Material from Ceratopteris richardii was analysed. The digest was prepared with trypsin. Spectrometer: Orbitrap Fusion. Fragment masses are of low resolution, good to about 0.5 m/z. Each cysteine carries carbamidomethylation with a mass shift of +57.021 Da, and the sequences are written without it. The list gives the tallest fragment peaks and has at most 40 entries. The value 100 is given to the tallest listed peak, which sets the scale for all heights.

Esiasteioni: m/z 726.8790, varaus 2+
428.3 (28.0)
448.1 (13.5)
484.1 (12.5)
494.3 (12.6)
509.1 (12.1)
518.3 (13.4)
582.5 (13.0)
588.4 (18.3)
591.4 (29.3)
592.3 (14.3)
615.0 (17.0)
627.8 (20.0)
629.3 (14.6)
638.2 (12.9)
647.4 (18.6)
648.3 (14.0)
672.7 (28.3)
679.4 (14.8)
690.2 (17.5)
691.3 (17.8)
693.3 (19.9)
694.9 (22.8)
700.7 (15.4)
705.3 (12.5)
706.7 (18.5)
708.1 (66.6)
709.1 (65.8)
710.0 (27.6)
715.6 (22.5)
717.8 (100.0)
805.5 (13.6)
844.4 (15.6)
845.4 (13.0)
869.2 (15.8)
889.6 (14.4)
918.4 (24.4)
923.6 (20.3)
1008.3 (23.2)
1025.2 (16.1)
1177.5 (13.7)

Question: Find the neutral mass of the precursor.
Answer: Result 1451.743 Da; calc: (m/z − 1.00728) × 2.

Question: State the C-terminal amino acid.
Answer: R = arginine.

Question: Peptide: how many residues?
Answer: 13 residues long.

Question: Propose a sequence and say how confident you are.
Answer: YLGNSLDVYPVGR (0.99)

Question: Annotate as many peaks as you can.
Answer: 428.3 is y4; 448.1 is b4; 518.3 is b5-NH3; 591.4 is y5; 592.3 is y5 isotope; 690.2 is y6; 717.8 is p-H2O^2+; 805.5 is y7; 844.4 is b8-H2O; 918.4 is y8

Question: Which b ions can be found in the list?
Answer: b4.

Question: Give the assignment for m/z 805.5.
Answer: m/z 805.5, ion y7, the last 7 residues (DVYPVGR), charge 1+.